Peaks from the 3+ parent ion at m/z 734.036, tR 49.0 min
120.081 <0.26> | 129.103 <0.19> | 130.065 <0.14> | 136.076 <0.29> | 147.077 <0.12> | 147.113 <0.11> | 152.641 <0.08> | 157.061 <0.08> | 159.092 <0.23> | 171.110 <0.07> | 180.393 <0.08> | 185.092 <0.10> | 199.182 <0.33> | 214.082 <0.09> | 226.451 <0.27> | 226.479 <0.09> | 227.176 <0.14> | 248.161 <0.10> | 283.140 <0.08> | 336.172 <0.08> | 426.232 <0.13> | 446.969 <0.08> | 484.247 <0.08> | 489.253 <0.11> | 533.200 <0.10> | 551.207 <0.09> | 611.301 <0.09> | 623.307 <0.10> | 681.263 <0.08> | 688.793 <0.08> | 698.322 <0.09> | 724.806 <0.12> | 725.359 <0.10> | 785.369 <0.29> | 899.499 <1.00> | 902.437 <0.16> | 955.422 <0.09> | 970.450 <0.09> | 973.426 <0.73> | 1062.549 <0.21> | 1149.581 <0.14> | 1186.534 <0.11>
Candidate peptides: {"IIPSIQGGTFNVGMSSFTDTK": "90%"}
Mods: none | Monoisotopic mass: 2199.0882 Da | Cleavages seen: 8 of 20 | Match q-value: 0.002 | Precursor neutral mass: 2199.086 Da | Order not fixed by the main ion series: P3-F10, N11-V12, G13-M14, F17-D19
Peak identities: imm. F at 120.08 | y1-H2O at 129.10 | y1 at 147.11 | a2 at 199.18 | b2 at 227.18 | y2 at 248.16 | int(PSIQ) at 426.23 | y5 at 611.30 | y6 at 698.32 | y7 at 785.37 | y9-H2O at 955.42 | y9 at 973.43 | y11 at 1186.53

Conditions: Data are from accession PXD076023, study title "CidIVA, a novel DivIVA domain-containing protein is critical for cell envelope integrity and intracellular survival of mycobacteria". FLAG immunoprecipitation from cell lysates; reduction with TCEP, alkylation with iodoacetamide, trypsin digestion 16 h at 37 °C, C18 cleanup; LC-MS/MS on Orbitrap, Proteome Discoverer results. The sample: organism: Mycobacterium smegmatis; material: cell lysate immunoprecipitate; treatment: anti-FLAG pull-down; time: 12 h growth. Proteolysis: trypsin. These are HCD spectra acquired on orbitrap.